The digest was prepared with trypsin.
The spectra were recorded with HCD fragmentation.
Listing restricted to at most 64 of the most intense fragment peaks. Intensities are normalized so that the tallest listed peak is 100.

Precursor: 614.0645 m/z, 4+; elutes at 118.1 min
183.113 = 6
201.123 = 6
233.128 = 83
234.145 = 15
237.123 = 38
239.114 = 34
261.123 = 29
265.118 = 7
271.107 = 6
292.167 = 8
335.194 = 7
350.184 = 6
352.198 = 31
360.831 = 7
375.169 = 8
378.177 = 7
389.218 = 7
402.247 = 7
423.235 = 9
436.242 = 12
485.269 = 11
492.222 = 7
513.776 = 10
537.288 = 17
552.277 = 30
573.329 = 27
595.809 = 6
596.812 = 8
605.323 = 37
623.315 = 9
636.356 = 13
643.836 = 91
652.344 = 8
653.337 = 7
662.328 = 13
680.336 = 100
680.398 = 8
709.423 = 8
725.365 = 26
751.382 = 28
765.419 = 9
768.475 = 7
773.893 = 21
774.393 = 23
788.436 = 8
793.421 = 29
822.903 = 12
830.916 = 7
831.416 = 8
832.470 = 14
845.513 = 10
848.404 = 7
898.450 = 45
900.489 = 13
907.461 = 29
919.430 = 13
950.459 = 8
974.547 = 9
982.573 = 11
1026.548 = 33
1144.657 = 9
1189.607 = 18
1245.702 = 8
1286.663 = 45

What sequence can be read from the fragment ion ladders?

The precursor ion (m/z 614.0645, charge 4+) has a neutral mass of 2452.229 Da.

The y-ion series, read from the C-terminus, with a start of 19.018 (water plus a proton):
y2 234.145: +215.127 = a gap that may be K + S (this step gives no order)
y3 335.194: +101.049 = T
y4 436.242: +101.048 = T
y5 537.288: +101.046 = T
y6 636.356: +99.068 = V
y7 751.382: +115.026 = D
y8 898.450: +147.068 = F
y9 1026.548: +128.098 = K
y10 1189.607: +163.059 = Y
y11 1286.663: +97.056 = P
Between the last y ion and the whole peptide (MH+): 1166.57 = a gap of unknown composition

b ladder, starting at 1.007 for a proton, read from the N-terminus:
b2 239.114: +238.107 = a gap that may be H + T (this step gives no order)
b3 352.198: +113.084 = L/I
b4 423.235: +71.037 = A
b5 552.277: +129.042 = E
b6 623.315: +71.038 = A
b7 680.336: +57.021 = G
b8 793.421: +113.085 = L/I
b9 907.461: +114.040 = N

Given the precursor mass, the b ion at 907.461 and the y ion at 1286.663 break bonds that are 260.12 apart: a gap that may be L/I + M(+15.99), or P + Y (this step gives no order)

So far the sequence reads <238.107>LAEAGLN<260.12>PYKFDVTTT<215.127>, with masses in place of the unread parts. L is written for L/I.

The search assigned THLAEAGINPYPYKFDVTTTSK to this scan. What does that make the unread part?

238.107 Da is TH, whose residues add up to 238.107.
260.12 Da is PY, whose residues add up to 260.116.
215.127 Da is SK, whose residues add up to 215.127.
Calculated mass 2452.227 Da; observed 2452.229 Da.

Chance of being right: 0.99
Annotated peaks: y2 = 234.145 | y3 = 335.194 | y4 = 436.242 | y5 = 537.288 | y6 = 636.356 | y7 = 751.382 | y8 = 898.450 | y9 = 1026.548 | y9 2+ = 513.776 | y10 = 1189.607 | y11 = 1286.663 | y11 2+ = 643.836 | y12 2+ = 725.365 | y13 2+ = 773.893 | y14 2+ = 830.916 | b2 = 239.114 | b3 = 352.198 | b4 = 423.235 | b5 = 552.277 | b6 = 623.315 | b7 = 680.336 | b8 = 793.421 | b9 = 907.461 | b7-H2O = 662.328 | b17-NH3 2+ = 950.459 | a7 = 652.344 | internal-VT-H2O = 183.113 | internal-VT = 201.123 | internal-PY-CO = 233.128 | internal-PY = 261.123 | internal-YK = 292.167 | internal-NPY = 375.169 | internal-PYK = 389.218 | y13 2+ M+1 = 774.393 | y14 2+ M+1 = 831.416
Apparently also in the isolation window: TYSSGVTGLEIAESIGKK [z=3] - b2 = 265.118 | y8 = 845.513 | y9 = 974.547 | y11 = 1144.657 | y12 = 1245.702